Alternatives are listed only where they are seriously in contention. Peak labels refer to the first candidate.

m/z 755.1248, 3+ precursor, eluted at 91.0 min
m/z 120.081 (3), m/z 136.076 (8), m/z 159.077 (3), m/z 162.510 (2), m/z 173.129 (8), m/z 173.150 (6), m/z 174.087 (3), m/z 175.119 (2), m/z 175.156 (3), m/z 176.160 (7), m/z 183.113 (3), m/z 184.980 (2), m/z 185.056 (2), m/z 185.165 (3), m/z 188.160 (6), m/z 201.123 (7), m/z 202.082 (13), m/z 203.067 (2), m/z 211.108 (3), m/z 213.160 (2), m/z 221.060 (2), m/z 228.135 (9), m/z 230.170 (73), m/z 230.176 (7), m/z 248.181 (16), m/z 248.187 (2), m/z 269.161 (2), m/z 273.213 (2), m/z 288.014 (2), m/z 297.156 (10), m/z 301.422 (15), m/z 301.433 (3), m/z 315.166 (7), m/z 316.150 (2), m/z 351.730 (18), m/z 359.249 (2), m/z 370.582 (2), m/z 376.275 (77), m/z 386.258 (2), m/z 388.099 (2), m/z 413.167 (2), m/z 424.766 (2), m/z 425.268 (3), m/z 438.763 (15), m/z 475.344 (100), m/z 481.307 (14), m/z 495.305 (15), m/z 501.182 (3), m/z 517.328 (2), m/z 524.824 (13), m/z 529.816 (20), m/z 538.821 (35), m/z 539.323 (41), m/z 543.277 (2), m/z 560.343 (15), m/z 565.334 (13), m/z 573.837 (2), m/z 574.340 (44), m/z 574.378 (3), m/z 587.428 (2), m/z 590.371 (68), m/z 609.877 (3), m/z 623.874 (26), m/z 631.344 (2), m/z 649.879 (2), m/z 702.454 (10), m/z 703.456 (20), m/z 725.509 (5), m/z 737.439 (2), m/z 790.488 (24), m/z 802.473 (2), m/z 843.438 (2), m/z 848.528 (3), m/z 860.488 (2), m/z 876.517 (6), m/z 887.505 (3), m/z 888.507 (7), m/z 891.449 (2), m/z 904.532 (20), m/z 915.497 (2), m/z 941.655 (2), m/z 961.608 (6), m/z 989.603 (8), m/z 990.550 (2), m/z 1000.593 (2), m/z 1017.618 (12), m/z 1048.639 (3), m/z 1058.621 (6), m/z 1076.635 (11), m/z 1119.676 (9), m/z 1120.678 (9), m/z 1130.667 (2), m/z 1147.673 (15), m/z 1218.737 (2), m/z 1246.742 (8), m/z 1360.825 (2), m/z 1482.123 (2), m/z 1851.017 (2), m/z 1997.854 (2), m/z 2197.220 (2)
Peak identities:
159.077 → internal SA
173.129 → internal SL-CO
174.087 → internal NS-CO
183.113 → internal SL-H2O
185.056 → internal DS-H2O
185.165 → internal VL-CO
201.123 → internal SL
202.082 → internal NS
203.067 → internal DS
213.160 → internal VL
228.135 → internal LN
230.170 → intact tag
297.156 → internal LNS-H2O
315.166 → internal LNS
316.150 → internal SID
351.730 → b2^2+
359.249 → y1-NH3
376.275 → y1
438.763 → b4^2+
475.344 → y2
495.305 → b5^2+
529.816 → b6-H2O^2+
538.821 → b6^2+
539.323 → b6^2+ M+1
565.334 → b7-H2O^2+
574.340 → b7^2+
587.428 → b1
590.371 → y3
623.874 → b8^2+
702.454 → b2
703.456 → y4
737.439 → b10^2+
790.488 → y5
848.528 → a4
876.517 → b4
887.505 → y6-NH3
904.532 → y6
961.608 → a5
989.603 → b5
1000.593 → y7-NH3
1017.618 → y7
1048.639 → a6
1058.621 → b6-H2O
1076.635 → b6
1119.676 → a7
1120.678 → a7 M+1
1147.673 → b7
1246.742 → b8
Shortlist:
- (+229.16)-K(+229.16)DSSLSAVLNSIDVK(+229.16) (confidence 0.99)
PTMs: a TMT 6/10/11-plex tag on the N-terminus, a TMT 6/10/11-plex tag on K1 and a TMT 6/10/11-plex tag on K15 | Formula: C91[13C]12H178N21[15N]3O31 | Calculated mass: 2262.3403 Da | Bonds covered: 13 of 14 | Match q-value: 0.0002 | Protein: Ryanodine receptor 2 (Ryr2, E9Q401) | Residues: 4689-4703 | Species: Mus musculus | Residues the ladder does not order: none

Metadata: Material from Mus musculus was analysed. Experimental condition: run type: fraction series; material: hippocampus; time: 12 months of age; extract: RIPA-insoluble fraction (8 M urea, 2% SDS); tmt mix: wild type and N40K transgenic; fraction: 25. Protease used: trypsin. The measurements used Q Exactive HF as the mass spectrometer and HCD for fragmentation.